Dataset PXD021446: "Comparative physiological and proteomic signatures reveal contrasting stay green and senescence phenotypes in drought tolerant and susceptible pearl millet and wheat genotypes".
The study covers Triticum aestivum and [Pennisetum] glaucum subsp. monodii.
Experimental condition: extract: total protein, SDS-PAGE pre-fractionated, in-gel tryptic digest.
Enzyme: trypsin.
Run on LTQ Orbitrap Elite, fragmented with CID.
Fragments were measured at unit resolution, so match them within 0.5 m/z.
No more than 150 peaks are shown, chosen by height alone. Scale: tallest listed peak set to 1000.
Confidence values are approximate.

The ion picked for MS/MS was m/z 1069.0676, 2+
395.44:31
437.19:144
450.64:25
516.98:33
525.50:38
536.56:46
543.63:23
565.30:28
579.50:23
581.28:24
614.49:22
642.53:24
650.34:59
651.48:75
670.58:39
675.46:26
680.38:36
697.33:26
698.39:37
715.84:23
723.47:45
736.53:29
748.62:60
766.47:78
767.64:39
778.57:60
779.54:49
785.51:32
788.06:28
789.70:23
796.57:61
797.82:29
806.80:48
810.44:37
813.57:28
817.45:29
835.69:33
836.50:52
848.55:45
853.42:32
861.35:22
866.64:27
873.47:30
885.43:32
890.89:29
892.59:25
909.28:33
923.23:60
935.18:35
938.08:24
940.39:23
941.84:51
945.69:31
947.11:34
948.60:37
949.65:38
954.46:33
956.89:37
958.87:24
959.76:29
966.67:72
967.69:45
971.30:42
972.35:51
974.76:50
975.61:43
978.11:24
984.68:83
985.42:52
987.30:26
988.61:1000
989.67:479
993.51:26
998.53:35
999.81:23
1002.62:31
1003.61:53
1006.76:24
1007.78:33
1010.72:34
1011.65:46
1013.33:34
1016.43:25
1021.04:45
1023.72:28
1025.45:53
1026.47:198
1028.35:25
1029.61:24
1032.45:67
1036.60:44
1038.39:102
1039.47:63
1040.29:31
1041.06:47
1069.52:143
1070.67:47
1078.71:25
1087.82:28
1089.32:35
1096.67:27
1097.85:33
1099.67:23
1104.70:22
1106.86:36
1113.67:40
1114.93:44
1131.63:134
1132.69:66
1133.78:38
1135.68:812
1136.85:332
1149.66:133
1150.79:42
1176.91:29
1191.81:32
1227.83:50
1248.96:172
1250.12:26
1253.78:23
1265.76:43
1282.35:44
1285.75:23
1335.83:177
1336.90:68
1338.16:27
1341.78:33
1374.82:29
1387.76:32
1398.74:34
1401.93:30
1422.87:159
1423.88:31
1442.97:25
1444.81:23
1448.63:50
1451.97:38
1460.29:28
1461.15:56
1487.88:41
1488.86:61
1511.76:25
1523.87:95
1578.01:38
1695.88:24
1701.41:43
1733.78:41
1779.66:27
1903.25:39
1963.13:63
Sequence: EIEK[Carbamyl]ATSSIFPLQNVYVR
Certainty: 0.90
PTMs: carbamylation on K4
Elemental formula: C96H153N25O30
Precursor mass error: -0.4 ppm
Bond coverage: 10 of 17
Observed mass: 2136.121 Da
Order taken from the database: E1-A5, P11-L12, N14-V15, Y16-V17
Fragment annotation: y8 988.61, y9 1135.68, y8+i 989.67, y9+i 1136.85, y11 1335.83, y10 1248.96, y12 1422.87, y3 437.19, b10-H2O 1131.63, b10 1149.66, y13 1523.87, b9-H2O 984.68, y11+i 1336.90, b17 1963.13, y6 778.57, y5 650.34, b10+i 1150.79, b13 1487.88, b6-NH3 698.39, b12-H2O 1341.78, b7-NH3 785.51, y12+i 1423.88, b9 1002.62, b6-H2O 697.33, y10+i 1250.12